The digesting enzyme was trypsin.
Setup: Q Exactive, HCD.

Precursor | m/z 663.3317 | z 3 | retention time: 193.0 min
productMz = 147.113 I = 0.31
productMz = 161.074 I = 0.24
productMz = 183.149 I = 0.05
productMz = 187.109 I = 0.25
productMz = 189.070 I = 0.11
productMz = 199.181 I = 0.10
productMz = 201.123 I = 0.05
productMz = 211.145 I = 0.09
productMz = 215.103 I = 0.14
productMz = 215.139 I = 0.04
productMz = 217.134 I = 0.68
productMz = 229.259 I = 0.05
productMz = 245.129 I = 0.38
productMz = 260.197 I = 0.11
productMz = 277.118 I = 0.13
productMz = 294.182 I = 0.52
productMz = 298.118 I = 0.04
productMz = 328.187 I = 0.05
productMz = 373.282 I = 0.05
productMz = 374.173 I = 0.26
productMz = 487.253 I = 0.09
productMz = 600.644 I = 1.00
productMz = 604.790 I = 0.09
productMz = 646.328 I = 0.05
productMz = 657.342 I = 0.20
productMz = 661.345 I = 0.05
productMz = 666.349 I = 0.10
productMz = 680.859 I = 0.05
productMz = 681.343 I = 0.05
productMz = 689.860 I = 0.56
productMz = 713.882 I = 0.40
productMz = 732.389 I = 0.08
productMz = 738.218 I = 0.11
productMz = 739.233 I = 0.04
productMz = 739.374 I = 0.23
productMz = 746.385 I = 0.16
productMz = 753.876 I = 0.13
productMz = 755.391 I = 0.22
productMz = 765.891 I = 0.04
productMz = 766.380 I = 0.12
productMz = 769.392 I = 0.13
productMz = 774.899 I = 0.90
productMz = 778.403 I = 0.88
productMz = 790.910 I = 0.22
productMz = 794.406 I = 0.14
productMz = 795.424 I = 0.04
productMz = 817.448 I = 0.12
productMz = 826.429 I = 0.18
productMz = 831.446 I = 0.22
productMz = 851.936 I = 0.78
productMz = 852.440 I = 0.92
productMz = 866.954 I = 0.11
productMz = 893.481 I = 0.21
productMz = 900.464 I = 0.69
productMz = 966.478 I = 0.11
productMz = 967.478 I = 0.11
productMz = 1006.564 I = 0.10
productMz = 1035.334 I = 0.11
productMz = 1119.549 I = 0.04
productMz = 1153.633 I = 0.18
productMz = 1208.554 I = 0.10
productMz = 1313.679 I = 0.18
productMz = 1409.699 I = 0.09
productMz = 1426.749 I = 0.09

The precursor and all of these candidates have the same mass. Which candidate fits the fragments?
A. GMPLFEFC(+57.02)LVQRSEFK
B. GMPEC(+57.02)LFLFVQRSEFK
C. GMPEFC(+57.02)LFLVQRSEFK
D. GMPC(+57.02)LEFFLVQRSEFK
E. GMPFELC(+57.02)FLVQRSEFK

Selected: E, GMPFELC(+57.02)FLVQRSEFK. A count of matched b and y ions gives 11 for A, 9 for B, 12 for C, 10 for D and 15 for E.

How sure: 0.99
Peak labels:
ion	m/z
y1	147.113
y2	294.182
y5	666.349
y6	794.406
y7	893.481
y8	1006.564
y9	1153.633
y10	1313.679
y10²⁺	657.342
y11	1426.749
y11²⁺	713.882
y12²⁺	778.403
y13²⁺	851.936
y14²⁺	900.464
y14³⁺	600.644
b2	189.070
y11-NH3	1409.699
y12-H2O²⁺	769.392
a2	161.074
int. PFE	374.173
int. PFEL	487.253
y13²⁺ M+1	852.440